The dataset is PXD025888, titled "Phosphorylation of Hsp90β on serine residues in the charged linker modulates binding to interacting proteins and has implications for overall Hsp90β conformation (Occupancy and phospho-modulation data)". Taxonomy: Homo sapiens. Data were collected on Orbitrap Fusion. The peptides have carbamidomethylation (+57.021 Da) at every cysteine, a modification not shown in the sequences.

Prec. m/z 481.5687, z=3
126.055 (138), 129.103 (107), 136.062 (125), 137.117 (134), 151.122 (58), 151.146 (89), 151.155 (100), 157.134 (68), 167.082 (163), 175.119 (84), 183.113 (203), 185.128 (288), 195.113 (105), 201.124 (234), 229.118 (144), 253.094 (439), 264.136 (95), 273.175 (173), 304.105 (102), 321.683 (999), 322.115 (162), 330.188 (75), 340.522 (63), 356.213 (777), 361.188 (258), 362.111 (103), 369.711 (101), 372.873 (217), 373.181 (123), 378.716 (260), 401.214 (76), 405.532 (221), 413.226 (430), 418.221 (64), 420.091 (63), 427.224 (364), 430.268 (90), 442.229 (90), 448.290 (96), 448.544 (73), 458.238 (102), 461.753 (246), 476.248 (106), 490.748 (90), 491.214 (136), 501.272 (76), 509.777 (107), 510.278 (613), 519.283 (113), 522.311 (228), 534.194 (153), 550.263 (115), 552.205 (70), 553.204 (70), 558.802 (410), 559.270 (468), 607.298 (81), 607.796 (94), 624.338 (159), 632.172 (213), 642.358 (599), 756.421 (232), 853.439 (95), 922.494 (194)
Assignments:
- 522.311: y4
- 330.188: y5²⁺
- 756.421: y6
- 378.716: y6²⁺
- 559.270: y9²⁺
- 373.181: y9³⁺
- 607.796: y10²⁺
- 405.532: y10³⁺
- 229.118: b2
- 137.117: y1-H2O
- 642.358: y5-NH3
- 321.683: y5-NH3²⁺
- 369.711: y6-H2O²⁺
- 413.226: y7-H3PO4²⁺
- 922.494: y8-H3PO4
- 461.753: y8-H3PO4²⁺
- 510.278: y9-H3PO4²⁺
- 550.263: y9-H2O²⁺
- 558.802: y10-H3PO4²⁺
- 201.124: a2
- 195.113: internal PP
- 362.111: internal PPS[+79.9663]
Assignment: LDPPPS[+79.9663]PHSNR[+10.0083]K[+8.0142] (confidence 0.99)
Modifications: phosphorylation on S6, a heavy SILAC label on R11 and a heavy SILAC label on K12
Calculated monoisotopic mass: 1441.6834 Da
Explained intensity: 50%
Backbone bonds with an ion: 5 of 11
Organism: Homo sapiens
Measured neutral mass: 1441.684 Da
Order not fixed by the main ion series: L1-D2, P4-S6, S9-K12